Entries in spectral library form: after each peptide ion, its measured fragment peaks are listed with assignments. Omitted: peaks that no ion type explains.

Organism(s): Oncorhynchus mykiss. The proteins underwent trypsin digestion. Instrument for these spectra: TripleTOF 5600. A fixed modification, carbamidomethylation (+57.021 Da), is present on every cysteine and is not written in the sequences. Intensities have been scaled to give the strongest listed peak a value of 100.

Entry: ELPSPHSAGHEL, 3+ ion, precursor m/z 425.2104
mz 215.1400 intensity 74 a2 / mz 225.1246 intensity 8 b2-H2O / mz 235.1187 intensity 19 internal PH / mz 243.1352 intensity 30 b2 / mz 344.5001 intensity 44 y10 3+ / mz 353.1594 intensity 10 internal HSAG / mz 366.6771 intensity 8 y7-H2O 2+ / mz 375.6788 intensity 17 y7 2+
mz 419.2072 intensity 21 parent-H2O 3+ / mz 455.2258 intensity 11 y4 / mz 467.7230 intensity 25 y9 2+ / mz 507.2504 intensity 9 b10 2+ / mz 526.2714 intensity 7 y5 / mz 595.2853 intensity 8 y6-H2O / mz 613.2939 intensity 40 y6 / mz 750.3493 intensity 25 y7
mz 829.3974 intensity 7 y8-H2O / mz 847.4050 intensity 29 y8 / mz 934.4410 intensity 8 y9 / mz 1031.4886 intensity 100 y10
Conf.: 99%

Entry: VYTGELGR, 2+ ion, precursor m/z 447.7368
mz 235.1463 intensity 31 a2 / mz 263.1405 intensity 11 b2 / mz 265.1162 intensity 3 internal YT / mz 288.1167 intensity 4 internal TGE / mz 328.2011 intensity 4 y3-NH3 / mz 345.2257 intensity 13 y3 / mz 364.1844 intensity 6 b3 / mz 389.1963 intensity 4 y7-H2O 2+
mz 398.2028 intensity 4 y7 2+ / mz 474.2690 intensity 6 y4 / mz 531.2897 intensity 26 y5 / mz 632.3311 intensity 100 y6 / mz 777.3995 intensity 6 y7-H2O / mz 795.3973 intensity 19 y7
Conf.: 99%